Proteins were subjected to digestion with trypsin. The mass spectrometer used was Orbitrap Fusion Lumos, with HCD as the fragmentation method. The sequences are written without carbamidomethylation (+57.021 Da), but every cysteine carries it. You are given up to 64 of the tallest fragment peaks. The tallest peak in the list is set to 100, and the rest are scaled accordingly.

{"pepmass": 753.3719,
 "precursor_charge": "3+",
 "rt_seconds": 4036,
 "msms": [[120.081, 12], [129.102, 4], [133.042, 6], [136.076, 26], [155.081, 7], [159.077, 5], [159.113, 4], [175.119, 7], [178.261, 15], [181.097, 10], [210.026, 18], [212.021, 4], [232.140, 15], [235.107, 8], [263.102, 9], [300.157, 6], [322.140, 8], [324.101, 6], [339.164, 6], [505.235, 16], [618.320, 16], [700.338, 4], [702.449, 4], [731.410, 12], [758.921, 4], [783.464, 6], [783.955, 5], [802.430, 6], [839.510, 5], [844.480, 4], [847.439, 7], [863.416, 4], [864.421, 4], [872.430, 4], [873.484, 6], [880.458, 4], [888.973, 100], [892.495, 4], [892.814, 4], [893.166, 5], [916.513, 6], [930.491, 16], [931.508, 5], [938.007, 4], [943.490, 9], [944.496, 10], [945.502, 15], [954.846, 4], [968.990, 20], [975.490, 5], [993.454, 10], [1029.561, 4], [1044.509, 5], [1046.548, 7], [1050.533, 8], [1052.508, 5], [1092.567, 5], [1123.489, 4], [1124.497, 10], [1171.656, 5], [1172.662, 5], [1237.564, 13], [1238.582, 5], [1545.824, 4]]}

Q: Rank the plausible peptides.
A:
* SAYCPYSRFPVGAALLTGDGR (near certain)

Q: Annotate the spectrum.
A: 120.081: Imm-F; 133.042: Imm-C(cam); 136.076: Imm-Y; 159.077: b2+; 175.119: y1+; 232.140: y2+; 235.107: int. AY; 322.140: b3+; 324.101: int. YC; 505.235: y5+; 618.320: y6+; 731.410: y7+; 758.921: y15++; 802.430: y8+; 873.484: y9+; 880.458: y17-NH3++; 888.973: y17++; 930.491: y10+; 968.990: y18++; 1029.561: y11+; 1050.533: y19++

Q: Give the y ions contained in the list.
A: y1, y2, y5, y6, y7, y8, y9, y10, y11, y15, y17, y18 and y19.

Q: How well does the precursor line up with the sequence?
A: m/z (calc) = 753.3723; error = -0.5 ppm.

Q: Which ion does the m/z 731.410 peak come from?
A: The peak at m/z 731.410 is y7+: the last 7 residues (LLTGDGR), charge 1+.

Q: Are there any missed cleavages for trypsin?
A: 1 missed, following R8.